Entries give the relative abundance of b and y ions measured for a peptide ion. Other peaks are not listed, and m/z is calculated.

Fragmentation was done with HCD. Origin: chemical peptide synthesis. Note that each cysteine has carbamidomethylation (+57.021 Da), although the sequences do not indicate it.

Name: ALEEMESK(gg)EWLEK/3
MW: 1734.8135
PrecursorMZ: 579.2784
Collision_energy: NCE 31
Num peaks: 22
147.113 490 y1
185.128 999 b2
276.155 599 y2
314.171 100 b3
389.239 490 y3
443.214 80 b4
473.753 50 y6++
517.269 220 y7++
574.254 40 b5
575.319 579 y4
581.791 90 y8++
647.311 470 y9++
704.361 579 y5
711.832 120 y10++
730.840 30 b11++
776.353 450 y11++
832.895 100 y12++
946.499 300 y6
1033.531 759 y7
1162.574 430 y8
1293.614 250 y9
1422.657 40 y10

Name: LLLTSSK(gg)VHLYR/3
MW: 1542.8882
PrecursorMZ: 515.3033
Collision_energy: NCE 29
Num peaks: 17
175.119 90 y1
227.175 450 b2
338.182 130 y2
340.259 30 b3
451.266 120 y3
465.269 50 y6++
508.785 170 y7++
552.301 490 y8++
588.325 270 y4
602.825 829 y9++
659.367 999 y10++
687.394 160 y5
715.909 140 y11++
929.532 40 y6
1016.564 60 y7
1103.596 90 y8
1204.643 30 y9

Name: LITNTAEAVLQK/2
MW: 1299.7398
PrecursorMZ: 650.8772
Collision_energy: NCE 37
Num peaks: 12
147.113 300 y1
227.175 949 b2
275.171 460 y2
328.223 130 b3
388.255 999 y3
487.324 430 y4
558.361 480 y5
758.441 350 y7
859.488 240 y8
973.531 130 y9
1074.579 310 y10
1187.663 20 y11